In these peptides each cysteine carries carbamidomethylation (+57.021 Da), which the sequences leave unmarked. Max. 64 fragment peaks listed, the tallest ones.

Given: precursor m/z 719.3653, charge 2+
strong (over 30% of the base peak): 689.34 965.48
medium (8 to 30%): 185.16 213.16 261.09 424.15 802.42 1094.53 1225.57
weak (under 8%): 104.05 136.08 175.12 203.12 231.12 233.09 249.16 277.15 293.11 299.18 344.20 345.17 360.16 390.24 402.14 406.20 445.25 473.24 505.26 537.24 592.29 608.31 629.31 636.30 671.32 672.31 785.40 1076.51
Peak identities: y1 +R = 175.12, y4 +GCL = 505.26, y5 +S = 592.29, y6 +P = 689.34, y6²⁺ = 345.17, y7 +L = 802.42, y8 +Y = 965.48, y9 +E = 1094.53, y10 +M = 1225.57, b2 +LV = 213.16, b3 +M = 344.20, b4 +E = 473.24, b5 +Y = 636.30, y6-H2O = 671.32, y6-NH3 = 672.31, y7-NH3 = 785.40, y9-H2O = 1076.51, a2 = 185.16, a4 = 445.25, a5 = 608.31, int. VM-CO = 203.12, int. VM = 231.12, int. ME-CO = 233.09, int. YL-CO = 249.16, int. ME = 261.09, int. YL = 277.15, int. EY = 293.11, int. VME = 360.16, int. PSGC = 402.14, int. EYL = 406.20, int. MEY = 424.15, int. MEYL = 537.24, Imm-M = 104.05, Imm-Y = 136.08
Candidates: {"LVMEYLPSGCLR": "99%"}
Chemical formula: C63H104N16O18S2; Matched intensity: 99%; Observed mass: 1436.716 Da

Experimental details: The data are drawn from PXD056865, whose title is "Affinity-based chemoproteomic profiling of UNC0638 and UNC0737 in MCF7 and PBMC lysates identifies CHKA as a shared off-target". Source organism: Homo sapiens. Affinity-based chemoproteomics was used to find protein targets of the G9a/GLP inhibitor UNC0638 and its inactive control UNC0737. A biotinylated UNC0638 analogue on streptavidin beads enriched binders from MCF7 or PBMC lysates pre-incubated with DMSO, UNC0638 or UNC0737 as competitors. Sample details: strain: peripheral blood mononuclear cells; material: whole cell lysate; extract: affinity pull-down on immobilised UNC0965 (biotinylated UNC0638). Proteolytic enzyme: trypsin. Spectra were acquired on Q Exactive. The peak lists were processed by MaxQuant, which moves fragments of known charge to their 1+ m/z.